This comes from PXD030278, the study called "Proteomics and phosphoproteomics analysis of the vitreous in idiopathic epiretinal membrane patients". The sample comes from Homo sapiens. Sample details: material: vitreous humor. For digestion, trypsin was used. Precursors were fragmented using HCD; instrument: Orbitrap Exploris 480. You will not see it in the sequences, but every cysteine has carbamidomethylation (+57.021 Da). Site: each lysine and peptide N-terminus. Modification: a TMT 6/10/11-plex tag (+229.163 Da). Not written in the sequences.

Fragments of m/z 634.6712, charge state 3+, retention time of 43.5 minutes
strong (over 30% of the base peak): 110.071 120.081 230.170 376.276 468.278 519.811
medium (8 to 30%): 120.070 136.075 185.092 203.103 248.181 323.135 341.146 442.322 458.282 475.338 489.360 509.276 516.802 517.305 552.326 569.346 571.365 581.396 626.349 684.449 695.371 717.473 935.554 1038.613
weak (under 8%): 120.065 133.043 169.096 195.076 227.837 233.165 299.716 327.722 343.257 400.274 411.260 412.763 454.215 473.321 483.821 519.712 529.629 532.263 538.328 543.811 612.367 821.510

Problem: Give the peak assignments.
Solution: [(120.065, "y1 +T"), (458.282, "b2 +VE"), (571.365, "b3 +L"), (684.449, "b4 +L"), (821.510, "b5 +H"), (411.260, "b5(2+)"), (935.554, "b6 +N"), (468.278, "b6(2+)"), (516.802, "b7(2+) +P"), (552.326, "b8(2+) +A"), (203.103, "y2-18"), (543.811, "b8-17(2+)"), (169.096, "int PA"), (110.071, "immonium H"), (120.081, "immonium F"), (133.043, "immonium C(cam)"), (230.170, "whole tag"), (517.305, "b7(2+) isotope")]

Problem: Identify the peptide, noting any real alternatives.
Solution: VELLHNPAFCSLATT - secure, 99%

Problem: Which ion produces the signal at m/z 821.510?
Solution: For m/z 821.510, the assignment is b5: the first 5 residues (VELLH), charge 1+.